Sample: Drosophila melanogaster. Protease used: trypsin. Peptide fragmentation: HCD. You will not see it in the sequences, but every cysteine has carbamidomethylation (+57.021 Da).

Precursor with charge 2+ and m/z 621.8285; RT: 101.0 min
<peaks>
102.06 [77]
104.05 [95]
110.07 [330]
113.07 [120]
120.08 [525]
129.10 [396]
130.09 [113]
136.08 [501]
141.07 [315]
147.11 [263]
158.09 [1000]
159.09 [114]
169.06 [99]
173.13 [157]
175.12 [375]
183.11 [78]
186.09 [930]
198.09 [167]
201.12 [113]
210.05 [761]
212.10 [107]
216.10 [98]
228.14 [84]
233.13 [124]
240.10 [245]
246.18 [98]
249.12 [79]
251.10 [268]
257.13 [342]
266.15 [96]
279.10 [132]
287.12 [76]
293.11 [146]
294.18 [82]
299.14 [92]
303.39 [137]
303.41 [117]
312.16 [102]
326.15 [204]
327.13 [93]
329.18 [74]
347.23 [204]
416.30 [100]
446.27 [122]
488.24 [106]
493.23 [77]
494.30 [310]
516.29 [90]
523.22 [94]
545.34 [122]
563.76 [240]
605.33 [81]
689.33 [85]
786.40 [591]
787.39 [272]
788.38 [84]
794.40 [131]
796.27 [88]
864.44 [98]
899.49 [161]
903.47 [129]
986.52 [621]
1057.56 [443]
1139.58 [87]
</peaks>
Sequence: NAASIYEFTVK (strong, 90%)
Precursor error: +10.6 ppm | Share of listed intensity explained: 58% | Cleavages seen: 8 of 10 | Observed mass: 1241.642 Da | Residues the ladder does not order: N1-A2, Y6-E7
Ions assigned:
ion	m/z
E immonium	102.06
F immonium	120.08
y1-18	129.10
y1-17	130.09
Y immonium	136.08
y1	147.11
a2	158.09
b2-17	169.06
int. SI-28	173.13
int. SI-18	183.11
b2	186.09
int. SI	201.12
b3-17	240.10
y2	246.18
int. FT	249.12
b3	257.13
int. YE	293.11
b4-18	326.15
b4-17	327.13
y3	347.23
int. SIYE	493.23
y4	494.30
y5-18	605.33
y6	786.40
y7	899.49
y8	986.52
y9	1057.56